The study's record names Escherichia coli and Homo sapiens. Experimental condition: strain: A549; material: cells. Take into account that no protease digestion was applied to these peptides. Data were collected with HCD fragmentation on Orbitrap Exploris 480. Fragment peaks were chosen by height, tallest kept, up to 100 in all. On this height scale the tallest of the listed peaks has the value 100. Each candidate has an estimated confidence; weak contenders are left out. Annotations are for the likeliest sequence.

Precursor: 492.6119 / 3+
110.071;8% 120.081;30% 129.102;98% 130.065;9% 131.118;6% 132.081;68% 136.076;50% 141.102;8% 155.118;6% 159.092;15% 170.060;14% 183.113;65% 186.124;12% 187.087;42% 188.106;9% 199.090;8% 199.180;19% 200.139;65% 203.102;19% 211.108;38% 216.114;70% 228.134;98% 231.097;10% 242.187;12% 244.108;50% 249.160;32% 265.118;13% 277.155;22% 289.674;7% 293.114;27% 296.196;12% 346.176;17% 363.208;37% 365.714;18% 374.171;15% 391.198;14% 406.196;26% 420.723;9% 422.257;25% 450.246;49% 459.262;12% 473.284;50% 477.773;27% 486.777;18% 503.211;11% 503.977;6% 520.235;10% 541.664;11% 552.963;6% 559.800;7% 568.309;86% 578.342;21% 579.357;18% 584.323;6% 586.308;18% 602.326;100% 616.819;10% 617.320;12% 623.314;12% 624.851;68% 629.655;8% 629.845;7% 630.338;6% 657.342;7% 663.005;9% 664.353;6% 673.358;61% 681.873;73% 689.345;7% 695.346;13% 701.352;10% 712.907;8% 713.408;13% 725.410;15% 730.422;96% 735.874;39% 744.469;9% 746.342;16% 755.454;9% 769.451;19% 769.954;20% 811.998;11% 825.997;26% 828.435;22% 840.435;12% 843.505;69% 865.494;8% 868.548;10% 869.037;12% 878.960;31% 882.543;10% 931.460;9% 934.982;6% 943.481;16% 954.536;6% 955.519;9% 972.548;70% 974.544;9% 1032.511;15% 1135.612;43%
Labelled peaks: imm. Y = 136.076, a2+ = 200.139, b2-NH3+ = 211.108, b2+ = 228.134, internal LK = 242.187, internal LY-CO = 249.160, internal YE-CO = 265.118, internal LY = 277.155, internal YE = 293.114, y6++ = 365.714, internal NLY = 391.198, internal LYE = 406.196, y7++ = 422.257, y4+ = 473.284, y8-H2O++ = 477.773, y8++ = 486.777, y9-NH3++ = 559.800, y9++ = 568.309, y5+ = 602.326, y10++ = 624.851, b11-NH3++ = 664.353, y11-NH3++ = 673.358, y11++ = 681.873, y6+ = 730.422, y7+ = 843.505, y8-H2O+ = 954.536, y8-NH3+ = 955.519, y8+ = 972.548, y9+ = 1135.612
Candidate peptides:
1. LNLYELKEGRQI (confidence 0.99)
Modified residues: none
Molecular formula: C66H110N18O20
Theoretical neutral mass: 1474.8144 Da
Error: -0.3 ppm
Matched intensity: 49%
Backbone bonds with an ion: 8 of 11
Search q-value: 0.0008
From protein: Proteasome subunit beta type-3 (PSMB3, P49720)
Residues: 71-82
Precursor neutral mass: 1474.814 Da